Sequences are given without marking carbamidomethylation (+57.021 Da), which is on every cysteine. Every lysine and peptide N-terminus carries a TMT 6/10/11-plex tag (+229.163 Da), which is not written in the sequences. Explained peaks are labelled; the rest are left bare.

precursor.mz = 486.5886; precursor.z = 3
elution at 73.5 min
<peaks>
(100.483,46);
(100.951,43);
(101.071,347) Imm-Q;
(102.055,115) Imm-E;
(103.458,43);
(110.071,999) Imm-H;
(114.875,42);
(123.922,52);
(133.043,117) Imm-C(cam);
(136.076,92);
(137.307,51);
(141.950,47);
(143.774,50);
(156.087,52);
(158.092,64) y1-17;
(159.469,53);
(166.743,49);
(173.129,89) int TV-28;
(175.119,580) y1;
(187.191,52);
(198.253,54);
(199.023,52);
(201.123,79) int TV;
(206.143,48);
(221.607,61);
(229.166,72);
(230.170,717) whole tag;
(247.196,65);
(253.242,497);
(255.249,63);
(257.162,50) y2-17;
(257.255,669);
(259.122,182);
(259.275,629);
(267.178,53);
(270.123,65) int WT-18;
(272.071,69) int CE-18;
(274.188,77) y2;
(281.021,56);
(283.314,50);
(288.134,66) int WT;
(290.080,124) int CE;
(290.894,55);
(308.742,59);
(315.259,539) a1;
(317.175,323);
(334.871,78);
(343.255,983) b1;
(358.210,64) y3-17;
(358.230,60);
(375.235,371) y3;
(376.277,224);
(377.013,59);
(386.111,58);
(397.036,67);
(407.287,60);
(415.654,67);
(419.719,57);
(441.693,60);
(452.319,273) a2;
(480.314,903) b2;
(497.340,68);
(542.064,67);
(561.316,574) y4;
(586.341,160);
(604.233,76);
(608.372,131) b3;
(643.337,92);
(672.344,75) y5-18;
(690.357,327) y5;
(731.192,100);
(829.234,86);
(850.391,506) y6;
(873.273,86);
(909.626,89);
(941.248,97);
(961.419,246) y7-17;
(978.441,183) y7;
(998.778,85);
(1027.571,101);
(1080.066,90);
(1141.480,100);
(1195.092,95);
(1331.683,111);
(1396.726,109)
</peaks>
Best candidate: LHQCEWTVR (confident, 99%)
Calculated monoisotopic mass: 1456.7448 Da; Precursor mass error: -0.6 ppm; Explained intensity: 59%; Backbone bonds with an ion: 8 of 8; Measured neutral mass: 1456.744 Da

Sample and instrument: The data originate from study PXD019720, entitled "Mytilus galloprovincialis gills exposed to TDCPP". The sample was taken from Mytilus galloprovincialis. Conditions of this sample: run type: fraction series; material: gills; mixed conditions: control, solvent control (acetone) and TDCPP 10 µg/L at 7 and 28 days; extract: high pH reversed-phase peptide fraction; fraction: fraction 5. Digest: trypsin. The mass spectrometer was LTQ Orbitrap Elite.